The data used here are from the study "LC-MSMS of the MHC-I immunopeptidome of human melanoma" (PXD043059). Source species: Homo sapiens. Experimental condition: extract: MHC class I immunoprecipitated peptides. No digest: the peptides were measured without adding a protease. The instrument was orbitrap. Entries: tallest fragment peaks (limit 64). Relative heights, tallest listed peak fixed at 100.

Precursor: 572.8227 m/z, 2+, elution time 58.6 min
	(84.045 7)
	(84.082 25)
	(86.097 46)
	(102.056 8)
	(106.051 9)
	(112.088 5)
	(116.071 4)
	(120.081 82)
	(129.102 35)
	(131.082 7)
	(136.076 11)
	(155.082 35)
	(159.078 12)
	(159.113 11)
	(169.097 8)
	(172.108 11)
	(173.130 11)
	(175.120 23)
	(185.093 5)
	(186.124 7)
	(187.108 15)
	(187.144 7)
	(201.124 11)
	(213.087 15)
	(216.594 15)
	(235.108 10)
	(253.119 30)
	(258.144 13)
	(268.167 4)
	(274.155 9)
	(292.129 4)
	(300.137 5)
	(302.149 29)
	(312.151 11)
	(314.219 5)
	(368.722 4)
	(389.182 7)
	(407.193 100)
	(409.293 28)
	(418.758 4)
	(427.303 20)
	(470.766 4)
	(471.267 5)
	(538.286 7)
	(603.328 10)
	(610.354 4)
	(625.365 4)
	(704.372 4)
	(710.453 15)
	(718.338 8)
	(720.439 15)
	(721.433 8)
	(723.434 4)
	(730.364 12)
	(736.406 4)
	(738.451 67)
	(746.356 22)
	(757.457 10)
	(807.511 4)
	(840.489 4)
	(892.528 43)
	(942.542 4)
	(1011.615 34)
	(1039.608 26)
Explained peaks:
y1 +S	106.05
y2 +F	253.12
y4 +PG	407.19
y7 +PDV	718.34
b2 +KG	186.12
b3 +K	314.22
b4 +I	427.30
b7 +PDV	738.45
b9 +PG	892.53
y2-H2O	235.11
y3-H2O	292.13
y4-H2O	389.18
b2-NH3	169.10
b4-H2O	409.29
b7-H2O	720.44
a7	710.45
int(PG)	155.08
int(PD-CO)	185.09
int(PD)	213.09
int(PGF)	302.15
K-NH3 immonium	84.08
L/I immonium	86.10
F immonium	120.08
Top candidate: KGKIPDVPGFS
How sure: 0.99
Modifications: none | Chemical formula: C53H85N13O15 | Matched intensity: 60% | Bond coverage: 6 of 10 | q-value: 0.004 | Organism: Homo sapiens | Neutral mass: 1143.631 Da